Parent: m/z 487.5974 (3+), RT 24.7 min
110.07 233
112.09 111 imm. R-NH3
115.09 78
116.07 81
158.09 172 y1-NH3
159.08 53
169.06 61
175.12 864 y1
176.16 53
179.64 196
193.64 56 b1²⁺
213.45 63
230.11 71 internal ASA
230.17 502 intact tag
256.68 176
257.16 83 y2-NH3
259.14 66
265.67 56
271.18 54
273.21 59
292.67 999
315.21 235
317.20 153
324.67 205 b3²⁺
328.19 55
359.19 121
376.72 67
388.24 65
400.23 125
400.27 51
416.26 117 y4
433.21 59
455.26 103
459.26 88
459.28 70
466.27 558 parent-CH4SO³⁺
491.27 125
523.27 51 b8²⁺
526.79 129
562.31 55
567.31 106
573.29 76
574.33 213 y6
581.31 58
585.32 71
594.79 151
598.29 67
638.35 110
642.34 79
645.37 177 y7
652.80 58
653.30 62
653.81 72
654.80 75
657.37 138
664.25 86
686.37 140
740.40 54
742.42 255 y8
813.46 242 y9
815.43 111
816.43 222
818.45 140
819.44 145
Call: [+229.1629]-RM[+15.9949]DAPASAAAVR - 0.99
Formula: C57[13C]4H106N19[15N]O19S
Calculated monoisotopic mass: 1459.7768 Da
Precursor error: -4.4 ppm
Intensity explained: 39%
Backbone bonds with an ion: 7 of 11
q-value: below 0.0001

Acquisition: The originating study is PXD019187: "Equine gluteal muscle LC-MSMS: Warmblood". organism=Equus caballus. Recorded for this sample: strain: Warmblood; material: gluteus medius muscle; mixed groups: myofibrillar myopathy and control horses in one TMT10 set; extract: RIPA buffer protein extract, tryptic peptides. The proteins had been digested by trypsin. The instrument in this experiment was Q Exactive HF.